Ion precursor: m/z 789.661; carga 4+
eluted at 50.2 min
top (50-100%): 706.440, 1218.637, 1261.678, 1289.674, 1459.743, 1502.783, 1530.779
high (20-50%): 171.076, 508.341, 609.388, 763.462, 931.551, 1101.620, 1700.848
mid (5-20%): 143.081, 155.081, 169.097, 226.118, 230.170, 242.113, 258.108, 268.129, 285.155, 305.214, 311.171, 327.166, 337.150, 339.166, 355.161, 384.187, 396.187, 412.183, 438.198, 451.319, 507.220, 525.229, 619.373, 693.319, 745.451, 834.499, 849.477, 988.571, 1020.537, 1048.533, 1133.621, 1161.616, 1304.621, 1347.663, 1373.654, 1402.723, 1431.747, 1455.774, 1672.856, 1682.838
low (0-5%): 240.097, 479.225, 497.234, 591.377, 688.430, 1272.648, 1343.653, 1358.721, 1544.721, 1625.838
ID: [TMTpro]-GDRGETGALGAP[Oxidation]GAP[Oxidation]GPP[Oxidation]GSP[Oxidation]GPAGPTGK[TMTpro]
Reliability: more likely than not, 70%
Other contenders: none close
Neutral mass: 3154.615 Da
Annotation:
- 1289.674: b11
- 1530.779: b14
- 1459.743: b13
- 1502.783: a14
- 706.440: y4
- 1218.637: b10
- 1261.678: a11
- 763.462: y5
- 1101.620: y9
- 508.341: y2
- 1700.848: b16
- 171.076: internal-P[Oxidation]G
- 931.551: y7
- 609.388: y3
- 355.161: internal-P[Oxidation]GAP[Oxidation]
- 268.129: internal-P[Oxidation]GP
- 1161.616: b9
- 1048.533: b8
- 451.319: y1
- 525.229: internal-P[Oxidation]GPP[Oxidation]GS
- 1455.774: y13
- 1133.621: a9
- 1402.723: b12
- 396.187: internal-P[Oxidation]GPAG
- 242.113: internal-GAP[Oxidation]
- 438.198: internal-P[Oxidation]GPP[Oxidation]G
- 412.183: internal-P[Oxidation]GAP[Oxidation]G
- 327.166: internal-AGPT
- 988.571: y8
- 834.499: y6
- 339.166: internal-AP[Oxidation]GP
- 1020.537: a8
- 745.451: y5-H2O
- 1431.747: a13
- 1682.838: b16-H2O
- 143.081: internal-P[Oxidation]G-CO
- 155.081: internal-GP
- 1672.856: a16
- 226.118: internal-GPA
- 305.214: tag ion
- 169.097: internal-PA
- 258.108: internal-P[Oxidation]GS
- 688.430: y4-H2O
- 1625.838: y15
- 591.377: y3-H2O
- 1358.721: y12
- 1272.648: b11-NH3
- 240.097: internal-P[Oxidation]GS-H2O

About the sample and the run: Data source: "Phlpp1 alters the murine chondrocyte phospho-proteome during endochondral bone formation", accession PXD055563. The sample comes from Mus musculus. Digestion of the proteins employed trypsin. What were the spectra measured on? Orbitrap Fusion Lumos.